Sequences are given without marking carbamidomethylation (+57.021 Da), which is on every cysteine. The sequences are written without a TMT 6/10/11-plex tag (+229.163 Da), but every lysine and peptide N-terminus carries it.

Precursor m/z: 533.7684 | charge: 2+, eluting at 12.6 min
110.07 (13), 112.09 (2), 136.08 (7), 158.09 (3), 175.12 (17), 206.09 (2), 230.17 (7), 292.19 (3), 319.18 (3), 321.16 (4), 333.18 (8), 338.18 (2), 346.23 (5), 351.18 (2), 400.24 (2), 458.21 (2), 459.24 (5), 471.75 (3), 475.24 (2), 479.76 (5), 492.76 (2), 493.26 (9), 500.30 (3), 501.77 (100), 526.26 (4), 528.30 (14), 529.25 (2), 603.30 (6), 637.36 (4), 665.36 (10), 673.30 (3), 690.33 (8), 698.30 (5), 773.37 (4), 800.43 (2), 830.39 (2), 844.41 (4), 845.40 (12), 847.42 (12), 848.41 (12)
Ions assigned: 501.77 prec-64^2; 175.12 y_1; 528.30 b_4-64; 690.33 y_6; 230.17 cleaved tag; 603.30 y_5; 158.09 y_1-17; 673.30 y_6-17; 458.21 y_3-17; 400.24 b_2-64; 475.24 y_3; 112.09 R-17 immonium
Putative peptide: M[Oxidation]SAGNWR
Est. probability: 0.90
Lower-ranked matches: none
Calculated mass: 1065.5229 Da
Intensity explained: 52%
Bonds covered: 4 of 6
Residues the ladder does not order: A3-G4, N5-W6

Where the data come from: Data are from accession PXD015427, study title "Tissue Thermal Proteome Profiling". Organism: Rattus norvegicus. Digestion protease: trypsin. Fragmentation by HCD; spectra measured on Q Exactive.